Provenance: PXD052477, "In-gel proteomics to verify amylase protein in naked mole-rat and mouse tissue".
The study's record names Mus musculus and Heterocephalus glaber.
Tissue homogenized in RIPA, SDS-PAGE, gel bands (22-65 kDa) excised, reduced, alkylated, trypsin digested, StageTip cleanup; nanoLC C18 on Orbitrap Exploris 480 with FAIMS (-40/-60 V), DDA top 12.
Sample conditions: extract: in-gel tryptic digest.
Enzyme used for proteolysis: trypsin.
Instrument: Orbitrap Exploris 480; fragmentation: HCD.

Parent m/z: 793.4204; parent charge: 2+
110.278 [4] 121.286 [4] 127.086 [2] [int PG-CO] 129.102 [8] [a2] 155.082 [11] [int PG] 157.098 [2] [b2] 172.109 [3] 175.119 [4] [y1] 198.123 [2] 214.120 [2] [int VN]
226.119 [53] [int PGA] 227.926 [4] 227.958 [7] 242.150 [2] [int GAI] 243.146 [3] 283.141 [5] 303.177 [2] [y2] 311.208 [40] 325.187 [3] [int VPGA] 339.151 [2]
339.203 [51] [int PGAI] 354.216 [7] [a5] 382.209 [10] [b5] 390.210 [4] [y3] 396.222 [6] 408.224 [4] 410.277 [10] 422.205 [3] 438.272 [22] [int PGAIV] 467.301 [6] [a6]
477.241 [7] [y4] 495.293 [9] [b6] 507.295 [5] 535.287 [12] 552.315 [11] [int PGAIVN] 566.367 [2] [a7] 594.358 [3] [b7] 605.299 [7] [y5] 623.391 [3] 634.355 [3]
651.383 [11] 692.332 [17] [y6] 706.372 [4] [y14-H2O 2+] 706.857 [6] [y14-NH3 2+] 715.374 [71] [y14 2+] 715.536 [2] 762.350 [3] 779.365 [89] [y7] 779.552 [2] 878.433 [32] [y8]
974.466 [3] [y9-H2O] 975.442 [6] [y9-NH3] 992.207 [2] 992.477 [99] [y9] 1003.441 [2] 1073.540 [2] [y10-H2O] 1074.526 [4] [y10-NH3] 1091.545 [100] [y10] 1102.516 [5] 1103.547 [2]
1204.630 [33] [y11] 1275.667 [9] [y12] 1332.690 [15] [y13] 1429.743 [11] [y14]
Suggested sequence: GVPGAIVNVSSQSSQR - very high
Modifications: none
Chemical formula: C65H112N22O24
Explained intensity: 83%
Bonds covered: 14 of 15
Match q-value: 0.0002
Precursor neutral mass: 1584.826 Da
Order not fixed by the main ion series: G1-V2